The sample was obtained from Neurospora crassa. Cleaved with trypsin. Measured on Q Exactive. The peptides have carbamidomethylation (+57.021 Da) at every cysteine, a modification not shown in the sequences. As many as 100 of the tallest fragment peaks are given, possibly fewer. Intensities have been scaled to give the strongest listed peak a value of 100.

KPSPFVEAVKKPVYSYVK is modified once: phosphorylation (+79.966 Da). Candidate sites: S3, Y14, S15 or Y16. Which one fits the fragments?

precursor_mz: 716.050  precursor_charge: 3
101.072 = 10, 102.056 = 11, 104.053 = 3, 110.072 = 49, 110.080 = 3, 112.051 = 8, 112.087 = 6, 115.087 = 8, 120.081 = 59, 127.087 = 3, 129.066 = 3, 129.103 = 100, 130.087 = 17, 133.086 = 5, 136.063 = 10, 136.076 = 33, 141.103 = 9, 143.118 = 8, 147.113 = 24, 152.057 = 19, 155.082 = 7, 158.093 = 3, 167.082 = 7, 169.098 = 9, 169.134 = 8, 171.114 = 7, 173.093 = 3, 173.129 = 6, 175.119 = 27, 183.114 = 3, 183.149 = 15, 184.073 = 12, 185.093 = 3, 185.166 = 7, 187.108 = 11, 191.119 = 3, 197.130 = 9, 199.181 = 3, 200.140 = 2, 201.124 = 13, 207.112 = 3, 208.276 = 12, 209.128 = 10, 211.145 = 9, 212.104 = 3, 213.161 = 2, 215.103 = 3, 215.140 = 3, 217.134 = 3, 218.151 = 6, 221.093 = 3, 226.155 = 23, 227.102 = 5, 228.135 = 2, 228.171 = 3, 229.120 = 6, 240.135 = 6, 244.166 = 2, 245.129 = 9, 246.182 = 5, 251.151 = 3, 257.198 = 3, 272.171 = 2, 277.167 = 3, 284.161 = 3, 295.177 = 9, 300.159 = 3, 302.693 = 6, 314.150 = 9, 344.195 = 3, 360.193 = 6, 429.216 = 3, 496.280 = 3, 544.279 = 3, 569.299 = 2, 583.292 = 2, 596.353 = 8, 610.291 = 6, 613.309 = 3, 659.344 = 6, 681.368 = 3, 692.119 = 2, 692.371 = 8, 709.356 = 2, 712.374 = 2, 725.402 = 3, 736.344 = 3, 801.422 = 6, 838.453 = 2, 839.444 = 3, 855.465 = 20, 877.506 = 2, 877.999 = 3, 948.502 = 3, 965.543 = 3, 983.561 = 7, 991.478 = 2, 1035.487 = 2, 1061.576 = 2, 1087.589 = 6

Checked against y5 at 659.344, y7 at 855.465 and y8 at 983.561: S3 fits, no fit for Y14. Putting the modification on S3 matches y5 at 659.344, y7 at 855.465 and y8 at 983.561; putting it on S15 does not. For y5 at 659.344, y7 at 855.465 and y8 at 983.561, S3 gives a match and placement on Y16 gives none. The modified residue is S3: KPS[+79.9663]PFVEAVKKPVYSYVK.

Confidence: 99%
Fragment assignments:
mz,ion
102.056,E immonium
120.081,F immonium
129.103,y1-H2O
130.087,y1-NH3
136.076,Y immonium
147.113,y1
209.128,b2-NH3
226.155,b2
228.171,y2-H2O
246.182,y2
295.177,b3-H3PO4
300.159,VEA internal
360.193,PVY internal
496.280,y4
544.279,PFVEA internal
610.291,PVYSY internal
659.344,y5
709.356,PVYSYV internal
736.344,b6
838.453,b8-H3PO4
855.465,y7
877.506,y15++
965.543,y8-H2O
983.561,y8
1035.487,b9